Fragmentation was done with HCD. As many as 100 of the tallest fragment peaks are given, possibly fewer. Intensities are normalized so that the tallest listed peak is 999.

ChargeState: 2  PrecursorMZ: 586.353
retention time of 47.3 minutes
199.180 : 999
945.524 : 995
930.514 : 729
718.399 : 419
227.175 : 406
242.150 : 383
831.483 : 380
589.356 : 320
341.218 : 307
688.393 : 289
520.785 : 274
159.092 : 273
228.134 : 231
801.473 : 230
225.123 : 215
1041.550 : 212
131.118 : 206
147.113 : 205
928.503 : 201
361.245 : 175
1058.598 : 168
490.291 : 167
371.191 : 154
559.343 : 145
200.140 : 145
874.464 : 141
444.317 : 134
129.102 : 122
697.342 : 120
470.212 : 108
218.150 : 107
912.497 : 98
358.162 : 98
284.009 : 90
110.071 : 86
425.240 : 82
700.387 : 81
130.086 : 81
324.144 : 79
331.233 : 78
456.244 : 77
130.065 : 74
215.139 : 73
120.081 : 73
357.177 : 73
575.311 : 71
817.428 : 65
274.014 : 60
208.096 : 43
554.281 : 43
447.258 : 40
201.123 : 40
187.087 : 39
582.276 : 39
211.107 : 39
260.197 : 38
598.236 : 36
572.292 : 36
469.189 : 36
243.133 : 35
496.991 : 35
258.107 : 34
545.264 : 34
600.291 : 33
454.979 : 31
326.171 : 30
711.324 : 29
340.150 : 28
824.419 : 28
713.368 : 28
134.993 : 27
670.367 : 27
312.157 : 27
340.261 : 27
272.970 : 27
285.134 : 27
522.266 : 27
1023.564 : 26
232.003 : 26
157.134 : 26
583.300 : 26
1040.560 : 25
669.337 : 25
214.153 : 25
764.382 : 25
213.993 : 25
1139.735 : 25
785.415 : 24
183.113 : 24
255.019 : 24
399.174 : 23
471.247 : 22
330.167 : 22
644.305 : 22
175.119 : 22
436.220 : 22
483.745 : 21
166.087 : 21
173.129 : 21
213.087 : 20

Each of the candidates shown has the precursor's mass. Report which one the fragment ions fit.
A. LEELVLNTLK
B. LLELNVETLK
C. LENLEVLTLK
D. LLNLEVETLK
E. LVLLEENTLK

D: LLNLEVETLK.

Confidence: confident, 99%
Identified fragments: 147.11 y1 | 260.20 y2 | 361.25 y3 | 490.29 y4 | 589.36 y5 | 718.40 y6 | 831.48 y7 | 945.52 y8 | 227.18 b2 | 341.22 b3 | 912.50 b8 | 129.10 y1-H2O | 130.09 y1-NH3 | 700.39 y6-H2O | 928.50 y8-NH3 | 199.18 a2 | 200.14 int(LN-CO) | 215.14 int(TL) | 225.12 int(LE-H2O) | 228.13 int(LN) | 243.13 int(LE) | 312.16 int(VET-H2O) | 330.17 int(VET) | 340.15 int(EVE-H2O) | 357.18 int(NLE) | 358.16 int(EVE) | 456.24 int(NLEV) | 471.25 int(LEVE)